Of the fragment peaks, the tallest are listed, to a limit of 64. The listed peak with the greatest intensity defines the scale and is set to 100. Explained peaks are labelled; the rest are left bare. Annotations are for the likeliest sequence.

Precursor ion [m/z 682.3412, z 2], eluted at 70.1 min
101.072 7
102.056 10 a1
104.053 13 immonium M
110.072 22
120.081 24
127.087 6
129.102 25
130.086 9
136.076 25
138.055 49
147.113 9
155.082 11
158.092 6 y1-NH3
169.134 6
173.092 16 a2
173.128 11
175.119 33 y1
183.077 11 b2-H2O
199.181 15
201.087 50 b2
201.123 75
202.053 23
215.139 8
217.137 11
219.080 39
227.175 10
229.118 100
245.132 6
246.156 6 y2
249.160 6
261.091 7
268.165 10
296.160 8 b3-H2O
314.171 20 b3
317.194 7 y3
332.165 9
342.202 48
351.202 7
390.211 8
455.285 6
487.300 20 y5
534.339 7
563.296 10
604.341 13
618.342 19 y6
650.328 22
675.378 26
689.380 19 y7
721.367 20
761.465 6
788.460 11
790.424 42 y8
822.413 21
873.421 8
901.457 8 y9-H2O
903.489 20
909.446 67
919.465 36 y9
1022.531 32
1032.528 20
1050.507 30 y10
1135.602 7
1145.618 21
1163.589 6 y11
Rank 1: EALMETAMGLAAR
Certainty: low, 50%
Lower-ranked matches: EALMETAMGIAAR (low, 50%)
Leucine and isoleucine cannot be told apart here.
Observed mass: 1362.668 Da

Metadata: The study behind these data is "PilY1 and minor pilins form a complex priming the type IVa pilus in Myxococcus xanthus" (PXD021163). The sample comes from Myxococcus xanthus DK 1622. Conditions of this sample: strain: DK1622 derivative. The peptides come from proteins digested with trypsin. Tandem mass spectra were obtained on Q Exactive.